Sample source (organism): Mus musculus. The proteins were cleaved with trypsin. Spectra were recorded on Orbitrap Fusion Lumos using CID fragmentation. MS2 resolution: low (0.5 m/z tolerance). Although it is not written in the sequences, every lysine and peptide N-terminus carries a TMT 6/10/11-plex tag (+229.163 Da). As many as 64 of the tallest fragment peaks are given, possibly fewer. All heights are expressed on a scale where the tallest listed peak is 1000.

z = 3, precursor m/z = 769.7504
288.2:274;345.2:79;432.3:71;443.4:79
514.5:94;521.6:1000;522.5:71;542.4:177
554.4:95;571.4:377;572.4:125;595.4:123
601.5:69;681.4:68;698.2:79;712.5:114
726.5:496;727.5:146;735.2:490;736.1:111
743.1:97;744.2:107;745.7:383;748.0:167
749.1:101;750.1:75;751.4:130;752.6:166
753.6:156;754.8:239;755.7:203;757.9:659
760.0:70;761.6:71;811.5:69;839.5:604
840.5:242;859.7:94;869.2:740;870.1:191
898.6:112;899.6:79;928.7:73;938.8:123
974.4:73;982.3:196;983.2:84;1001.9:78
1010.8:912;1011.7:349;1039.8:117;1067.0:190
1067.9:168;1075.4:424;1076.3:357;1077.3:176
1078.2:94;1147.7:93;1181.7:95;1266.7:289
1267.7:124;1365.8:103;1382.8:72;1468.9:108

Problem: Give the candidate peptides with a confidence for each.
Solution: DSYMIPTNDLKPGELR (99%)

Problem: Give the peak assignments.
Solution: {"y2": 288.2, "b1": 345.2, "b2": 432.3, "y7(2+)": 521.6, "y5-NH3": 554.4, "y5": 571.4, "y5 iso1": 572.4, "b3": 595.4, "b10-H2O(2+)": 681.4, "b4": 726.5, "b4 iso1": 727.5, "y11(2+)": 735.2, "a5": 811.5, "b5": 839.5, "b5 iso1": 840.5, "b11(2+)": 869.2, "y6": 928.7, "y14(2+)": 938.8, "y15(2+)": 982.3, "b14(2+)": 1010.8, "b15(2+)": 1067.0, "b9": 1266.7, "b9 iso1": 1267.7, "y11": 1468.9}

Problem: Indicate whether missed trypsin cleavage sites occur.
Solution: There are none.

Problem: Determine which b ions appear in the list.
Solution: b1, b2, b3, b4, b5, b9, b11, b14 and b15.

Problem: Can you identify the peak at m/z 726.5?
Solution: Identity of m/z 726.5: b4 - the first 4 residues (DSYM), charge 1+.

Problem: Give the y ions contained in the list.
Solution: y2, y5, y6, y7, y11, y14 and y15.